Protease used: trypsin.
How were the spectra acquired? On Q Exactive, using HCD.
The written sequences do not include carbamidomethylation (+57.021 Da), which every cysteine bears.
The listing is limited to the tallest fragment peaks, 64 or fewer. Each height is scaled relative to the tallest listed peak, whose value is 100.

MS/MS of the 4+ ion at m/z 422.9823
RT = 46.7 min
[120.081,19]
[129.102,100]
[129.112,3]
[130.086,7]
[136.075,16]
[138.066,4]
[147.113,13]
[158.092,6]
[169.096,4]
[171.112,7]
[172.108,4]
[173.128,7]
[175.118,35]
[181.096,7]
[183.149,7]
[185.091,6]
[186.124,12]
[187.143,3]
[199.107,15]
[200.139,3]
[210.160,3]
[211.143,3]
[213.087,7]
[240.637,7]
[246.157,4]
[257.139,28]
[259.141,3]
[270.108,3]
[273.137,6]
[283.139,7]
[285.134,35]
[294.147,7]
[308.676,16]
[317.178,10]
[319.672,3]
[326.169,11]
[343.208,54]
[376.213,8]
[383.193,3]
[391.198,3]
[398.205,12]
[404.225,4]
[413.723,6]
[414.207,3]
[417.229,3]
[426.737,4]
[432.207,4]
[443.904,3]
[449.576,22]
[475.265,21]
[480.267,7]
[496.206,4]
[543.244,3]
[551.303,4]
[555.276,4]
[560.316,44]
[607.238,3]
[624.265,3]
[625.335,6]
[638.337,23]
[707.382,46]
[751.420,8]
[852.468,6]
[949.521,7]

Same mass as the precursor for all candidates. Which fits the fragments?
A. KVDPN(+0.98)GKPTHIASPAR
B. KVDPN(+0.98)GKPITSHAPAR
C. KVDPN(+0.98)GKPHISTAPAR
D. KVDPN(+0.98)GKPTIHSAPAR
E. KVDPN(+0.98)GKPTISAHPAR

It is E, KVDPN(+0.98)GKPTISAHPAR. The b and y ion matches total 15 for A, 16 for B, 14 for C, 17 for D and 20 for E.

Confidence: very strong, 98%
Matched peaks:
- 175.118: y1
- 246.157: y2
- 343.208: y3
- 172.108: y3++
- 480.267: y4
- 240.637: y4++
- 551.303: y5
- 638.337: y6
- 319.672: y6++
- 751.420: y7
- 376.213: y7++
- 852.468: y8
- 426.737: y8++
- 949.521: y9
- 475.265: y9++
- 317.178: y9+++
- 625.335: y12++
- 417.229: y12+++
- 555.276: b5
- 449.576: b13+++
- 158.092: y1-NH3
- 210.160: b2-H2O
- 211.143: b2-NH3
- 326.169: b3-NH3
- 270.108: int PN(+0.98)G
- 398.205: int PN(+0.98)GK
- 129.112: R immonium